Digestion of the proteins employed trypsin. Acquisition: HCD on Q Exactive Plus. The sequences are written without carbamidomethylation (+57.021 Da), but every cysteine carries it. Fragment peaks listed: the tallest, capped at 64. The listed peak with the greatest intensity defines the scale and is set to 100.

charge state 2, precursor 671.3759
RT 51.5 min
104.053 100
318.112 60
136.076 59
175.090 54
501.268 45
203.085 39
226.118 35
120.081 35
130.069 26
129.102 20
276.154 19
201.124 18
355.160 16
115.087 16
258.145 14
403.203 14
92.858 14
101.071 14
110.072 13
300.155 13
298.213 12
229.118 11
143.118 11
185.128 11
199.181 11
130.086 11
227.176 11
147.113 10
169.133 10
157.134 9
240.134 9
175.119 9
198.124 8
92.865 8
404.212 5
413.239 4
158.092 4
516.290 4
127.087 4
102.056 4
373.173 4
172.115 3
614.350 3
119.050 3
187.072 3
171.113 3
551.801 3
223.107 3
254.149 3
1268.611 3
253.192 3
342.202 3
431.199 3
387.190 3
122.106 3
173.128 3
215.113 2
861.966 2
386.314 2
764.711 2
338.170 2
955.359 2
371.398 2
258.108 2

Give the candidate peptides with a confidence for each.
  MADLLALLPQEK - 0.99

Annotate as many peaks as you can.
immonium M 104.05; b3+ 318.11; a2+ 175.09; y4+ 501.27; b2+ 203.09; int(PQ) 226.12; y1-H2O+ 129.10; y2+ 276.15; int(DL-CO) 201.12; int(PQE) 355.16; y2-H2O+ 258.15; a4+ 403.20; immonium Q 101.07; int(ADL) 300.16; int(LLA) 298.21; int(DL) 229.12; int(LA) 185.13; int(LL-CO) 199.18; y1-NH3+ 130.09; int(LL) 227.18; y1+ 147.11; int(LA-CO) 157.13; int(PQ-CO) 198.12; y3+ 404.21; int(ADLL) 413.24; immonium E 102.06; y5+ 614.35; int(AD) 187.07; int(DLL) 342.20; b4+ 431.20; y3-NH3+ 387.19; int(QE) 258.11

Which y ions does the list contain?
y1, y2, y3, y4 and y5.

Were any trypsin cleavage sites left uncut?
No.